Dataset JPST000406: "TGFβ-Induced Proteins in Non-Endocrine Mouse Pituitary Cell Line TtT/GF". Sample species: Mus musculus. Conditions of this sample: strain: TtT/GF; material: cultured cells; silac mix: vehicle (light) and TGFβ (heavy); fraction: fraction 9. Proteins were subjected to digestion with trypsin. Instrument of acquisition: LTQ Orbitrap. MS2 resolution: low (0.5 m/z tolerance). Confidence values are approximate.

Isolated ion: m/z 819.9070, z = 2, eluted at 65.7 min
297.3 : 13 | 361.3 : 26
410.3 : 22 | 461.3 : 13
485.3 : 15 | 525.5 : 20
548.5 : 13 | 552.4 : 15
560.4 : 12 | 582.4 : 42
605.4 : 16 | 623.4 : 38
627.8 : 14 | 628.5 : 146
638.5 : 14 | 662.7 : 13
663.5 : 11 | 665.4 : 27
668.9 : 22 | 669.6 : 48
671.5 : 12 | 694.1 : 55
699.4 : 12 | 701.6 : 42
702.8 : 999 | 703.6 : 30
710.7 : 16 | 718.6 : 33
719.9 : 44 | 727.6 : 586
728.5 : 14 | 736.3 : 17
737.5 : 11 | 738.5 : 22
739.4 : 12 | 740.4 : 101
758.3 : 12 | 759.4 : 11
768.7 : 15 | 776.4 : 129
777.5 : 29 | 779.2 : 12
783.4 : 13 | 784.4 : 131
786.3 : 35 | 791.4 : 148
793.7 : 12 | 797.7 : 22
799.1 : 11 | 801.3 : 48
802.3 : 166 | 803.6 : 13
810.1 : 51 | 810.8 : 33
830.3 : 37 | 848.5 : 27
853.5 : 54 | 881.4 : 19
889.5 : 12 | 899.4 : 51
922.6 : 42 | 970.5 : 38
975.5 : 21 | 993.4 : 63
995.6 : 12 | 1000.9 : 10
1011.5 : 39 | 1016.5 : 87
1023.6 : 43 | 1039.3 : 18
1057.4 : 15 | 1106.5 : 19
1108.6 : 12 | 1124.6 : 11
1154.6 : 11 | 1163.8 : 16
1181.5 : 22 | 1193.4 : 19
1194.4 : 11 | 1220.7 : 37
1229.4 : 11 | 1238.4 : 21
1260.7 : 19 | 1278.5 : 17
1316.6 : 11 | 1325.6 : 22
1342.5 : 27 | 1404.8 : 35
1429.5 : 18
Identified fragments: {"410.3": "y4+", "582.4": "y6+", "669.6": "y7+", "740.4": "y8+", "853.5": "y9+", "1016.5": "y10+", "1220.7": "y12+", "1404.8": "y14+", "702.8": "y14++", "738.5": "y15++", "623.4": "b6+", "786.3": "b7+", "899.4": "b8+", "970.5": "b9+"}
Possible peptides:
  YAPSGFYIASGDISGK(+6): 0.99
Mods: a heavy SILAC label on K16
Elemental formula: C69[13C]6H109N17O24
Calculated mass: 1637.8033 Da
Bond coverage: 9 of 15
Protein: WD repeat-containing protein 1 (Wdr1, O88342)
Protein positions: 66-81
Organism: Mus musculus
Precursor neutral mass: 1637.799 Da